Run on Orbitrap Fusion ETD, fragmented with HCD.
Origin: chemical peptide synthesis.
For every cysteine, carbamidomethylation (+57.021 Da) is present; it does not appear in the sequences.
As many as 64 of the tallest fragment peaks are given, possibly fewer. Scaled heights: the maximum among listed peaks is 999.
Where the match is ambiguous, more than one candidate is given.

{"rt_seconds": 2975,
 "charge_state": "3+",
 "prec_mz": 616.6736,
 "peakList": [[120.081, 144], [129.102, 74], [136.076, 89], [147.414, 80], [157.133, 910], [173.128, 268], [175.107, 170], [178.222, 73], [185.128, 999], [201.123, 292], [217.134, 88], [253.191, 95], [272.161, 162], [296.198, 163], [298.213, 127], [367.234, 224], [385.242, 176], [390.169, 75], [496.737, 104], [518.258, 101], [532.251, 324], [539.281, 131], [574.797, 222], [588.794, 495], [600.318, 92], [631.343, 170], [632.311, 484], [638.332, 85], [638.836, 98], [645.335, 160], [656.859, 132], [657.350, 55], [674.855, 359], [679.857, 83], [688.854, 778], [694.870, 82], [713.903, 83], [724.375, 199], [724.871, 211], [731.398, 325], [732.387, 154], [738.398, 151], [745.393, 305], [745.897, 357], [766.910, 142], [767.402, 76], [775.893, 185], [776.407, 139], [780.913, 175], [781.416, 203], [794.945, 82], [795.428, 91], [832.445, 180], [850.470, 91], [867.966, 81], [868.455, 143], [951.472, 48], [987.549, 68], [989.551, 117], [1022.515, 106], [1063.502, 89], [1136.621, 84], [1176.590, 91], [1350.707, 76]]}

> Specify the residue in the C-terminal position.
G, that is, glycine.

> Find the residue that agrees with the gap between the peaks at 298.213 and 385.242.
gap=87.029; residue=serine (S); residue mass=87.032

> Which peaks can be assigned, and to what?
175.11 → y2
951.47 → y8
1022.52 → y9
732.39 → y14 2+
775.89 → y15 2+
832.45 → y16 2+
867.97 → y17 2+
185.13 → b2
298.21 → b3
385.24 → b4
780.91 → b15 2+
367.23 → b4-H2O
157.13 → a2
272.16 → int ALS
390.17 → int M(ox)EI
776.41 → y15 2+ isotope
781.42 → b15 2+ isotope
868.46 → y17 2+ isotope

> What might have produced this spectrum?
LALSIASGLAHLHM(ox)EIVG [99%]